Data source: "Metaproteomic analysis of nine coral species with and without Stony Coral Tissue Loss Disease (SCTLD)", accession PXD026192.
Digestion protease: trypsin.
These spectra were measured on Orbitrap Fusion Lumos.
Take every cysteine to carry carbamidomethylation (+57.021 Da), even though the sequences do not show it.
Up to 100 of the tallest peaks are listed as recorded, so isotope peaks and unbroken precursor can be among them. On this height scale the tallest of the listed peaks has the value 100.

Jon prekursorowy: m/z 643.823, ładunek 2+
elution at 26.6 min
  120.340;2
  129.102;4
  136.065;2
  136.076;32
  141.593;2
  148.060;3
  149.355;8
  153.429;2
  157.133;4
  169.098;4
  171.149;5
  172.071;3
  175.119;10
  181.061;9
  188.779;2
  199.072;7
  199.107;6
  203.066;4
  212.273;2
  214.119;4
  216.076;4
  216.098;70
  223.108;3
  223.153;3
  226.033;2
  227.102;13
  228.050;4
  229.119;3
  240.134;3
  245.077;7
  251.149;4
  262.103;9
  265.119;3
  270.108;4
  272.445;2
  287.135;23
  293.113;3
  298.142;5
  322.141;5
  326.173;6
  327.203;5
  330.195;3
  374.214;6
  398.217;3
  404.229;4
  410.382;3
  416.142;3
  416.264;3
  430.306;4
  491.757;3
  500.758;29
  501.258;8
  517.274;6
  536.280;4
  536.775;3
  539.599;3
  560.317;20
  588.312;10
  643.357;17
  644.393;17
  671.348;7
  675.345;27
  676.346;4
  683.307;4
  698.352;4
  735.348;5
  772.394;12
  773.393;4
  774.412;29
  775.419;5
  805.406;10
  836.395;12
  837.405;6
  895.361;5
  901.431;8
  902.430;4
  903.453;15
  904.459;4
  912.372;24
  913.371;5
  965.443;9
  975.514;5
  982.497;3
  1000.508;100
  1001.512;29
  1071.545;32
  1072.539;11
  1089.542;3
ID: SQAPEVDTVANR
Estimated confidence: 0.99
Other candidates: -
Bonds covered: 7 of 11; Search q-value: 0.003; Residues whose order the peaks leave open: S1-Q2, T8-N11
Identified fragments: int. AP 169.10; y1 175.12; b2-NH3 199.07; int. PE-CO 199.11; b2 216.10; int. PE 227.10; int. EV 229.12; b3-NH3 270.11; b3 287.14; int. APE 298.14; int. PEV 326.17; y9-H2O²⁺ 491.76; y9²⁺ 500.76; y9²⁺ M+1 501.26; y10²⁺ 536.28; y5 560.32; y6 675.35; y6 M+1 676.35; y7 774.41; y7 M+1 775.42; y8 903.45; y8 M+1 904.46; y9-H2O 982.50; y9 1000.51; y9 M+1 1001.51; y10 1071.55; y10 M+1 1072.54